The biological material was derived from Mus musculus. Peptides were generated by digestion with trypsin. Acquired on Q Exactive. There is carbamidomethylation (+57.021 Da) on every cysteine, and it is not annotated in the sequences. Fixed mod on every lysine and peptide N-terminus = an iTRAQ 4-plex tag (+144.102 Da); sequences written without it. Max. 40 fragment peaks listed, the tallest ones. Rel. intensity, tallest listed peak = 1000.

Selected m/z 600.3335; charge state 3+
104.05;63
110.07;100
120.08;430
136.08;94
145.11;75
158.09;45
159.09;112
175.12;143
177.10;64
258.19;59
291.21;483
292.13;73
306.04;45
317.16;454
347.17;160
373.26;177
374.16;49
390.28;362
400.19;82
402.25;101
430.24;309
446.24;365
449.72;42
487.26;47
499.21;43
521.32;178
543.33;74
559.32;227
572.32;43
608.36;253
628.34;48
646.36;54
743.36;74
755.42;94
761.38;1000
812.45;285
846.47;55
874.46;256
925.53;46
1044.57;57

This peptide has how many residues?
14 residues in total.

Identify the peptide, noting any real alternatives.
SDVISDIIGFSMVK
Match probability: 99%

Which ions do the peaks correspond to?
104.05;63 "Imm-M"
110.07;100 "?"
120.08;430 "Imm-F"
136.08;94 "?"
145.11;75 "tag ion"
158.09;45 "?"
159.09;112 "?"
175.12;143 "?"
177.10;64 "?"
258.19;59 "?"
291.21;483 "y_1"
292.13;73 "internal-GFS"
306.04;45 "?"
317.16;454 "?"
347.17;160 "b_2"
373.26;177 "y_2-NH3"
374.16;49 "?"
390.28;362 "y_2"
400.19;82 "?"
402.25;101 "?"
430.24;309 "?"
446.24;365 "b_3"
449.72;42 "?"
487.26;47 "?"
499.21;43 "?"
521.32;178 "y_3"
543.33;74 "?"
559.32;227 "b_4"
572.32;43 "?"
608.36;253 "y_4"
628.34;48 "b_5-H2O"
646.36;54 "b_5"
743.36;74 "b_6-H2O"
755.42;94 "y_5"
761.38;1000 "b_6"
812.45;285 "y_6"
846.47;55 "a_7"
874.46;256 "b_7"
925.53;46 "y_7"
1044.57;57 "b_9"

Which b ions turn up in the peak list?
b2, b3, b4, b5, b6, b7 and b9.